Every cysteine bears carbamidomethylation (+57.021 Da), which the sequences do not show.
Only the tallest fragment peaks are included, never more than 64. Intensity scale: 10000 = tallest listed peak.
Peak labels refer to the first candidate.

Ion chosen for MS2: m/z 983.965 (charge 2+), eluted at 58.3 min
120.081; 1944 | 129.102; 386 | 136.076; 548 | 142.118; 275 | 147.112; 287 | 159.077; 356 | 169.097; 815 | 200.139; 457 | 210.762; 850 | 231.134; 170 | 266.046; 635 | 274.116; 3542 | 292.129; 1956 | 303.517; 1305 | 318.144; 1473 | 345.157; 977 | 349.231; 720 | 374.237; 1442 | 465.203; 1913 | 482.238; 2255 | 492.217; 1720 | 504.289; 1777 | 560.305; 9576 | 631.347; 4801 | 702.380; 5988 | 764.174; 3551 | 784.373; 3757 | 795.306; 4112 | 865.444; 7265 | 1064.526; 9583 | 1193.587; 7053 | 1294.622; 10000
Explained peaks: 120.081: imm. F | 129.102: y1-H2O+ | 136.076: imm. Y | 147.112: y1+ | 274.116: b3-H2O+ | 292.129: b3+ | 374.237: y3+ | 492.217: b5-H2O+ | 560.305: y5+ | 631.347: y6+ | 702.380: y7+ | 865.444: y8+ | 1064.526: y10+ | 1193.587: y11+ | 1294.622: y12+
Likeliest peptide: GSFFAYTEAQYAAGENIK
Est. probability: 0.99
Other contenders: none in contention
Calculated monoisotopic mass: 1965.9109 Da | Share of listed intensity explained: 72% | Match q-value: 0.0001 | Protein: Uncharacterized protein (CHLRE_09g405050v5, A0A2K3DCJ3) | Observed mass: 1965.915 Da

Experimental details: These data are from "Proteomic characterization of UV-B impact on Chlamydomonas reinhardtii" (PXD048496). The sample originates from Chlamydomonas reinhardtii. Sample details: material: cells, membrane-enriched pellet; treatment: control (UV-B blocked); time: 16 h; medium: High Salt Medium. Proteins were cut into peptides with trypsin. Spectra were acquired on Q Exactive HF.